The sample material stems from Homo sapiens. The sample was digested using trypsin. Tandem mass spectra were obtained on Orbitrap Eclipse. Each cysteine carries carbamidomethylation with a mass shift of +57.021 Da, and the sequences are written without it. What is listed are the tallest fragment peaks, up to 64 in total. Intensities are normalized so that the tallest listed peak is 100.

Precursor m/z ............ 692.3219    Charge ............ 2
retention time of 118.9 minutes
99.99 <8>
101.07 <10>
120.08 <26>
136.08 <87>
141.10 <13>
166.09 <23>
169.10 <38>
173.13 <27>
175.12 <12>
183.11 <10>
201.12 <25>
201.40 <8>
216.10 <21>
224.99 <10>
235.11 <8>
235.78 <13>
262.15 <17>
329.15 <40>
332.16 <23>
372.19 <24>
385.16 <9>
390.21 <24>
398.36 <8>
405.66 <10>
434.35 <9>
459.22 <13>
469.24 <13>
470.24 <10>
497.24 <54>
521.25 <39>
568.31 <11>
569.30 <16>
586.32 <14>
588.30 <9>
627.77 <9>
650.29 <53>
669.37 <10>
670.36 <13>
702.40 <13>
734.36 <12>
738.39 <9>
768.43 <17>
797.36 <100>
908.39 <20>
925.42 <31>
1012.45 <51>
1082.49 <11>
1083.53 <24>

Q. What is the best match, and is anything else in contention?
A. (-17.03)-QFLSQFEMQSR
Probability: 0.99

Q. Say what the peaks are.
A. 797.36 y6, 650.29 y5, 1012.45 y8, 521.25 y4, 925.42 y7, 120.08 immonium F, 372.19 b3, 390.21 y3, 908.39 y7-NH3, 262.15 y2, 459.22 b4, 175.12 y1, 101.07 immonium Q

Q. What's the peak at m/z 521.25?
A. m/z 521.25 = y4; the last 4 residues (MQSR), charge 1+.

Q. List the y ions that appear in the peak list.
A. y1, y2, y3, y4, y5, y6, y7 and y8.

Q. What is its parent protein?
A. Cleavage and polyadenylation specificity factor subunit 6 (CPSF6, Q16630), residues 162 to 172.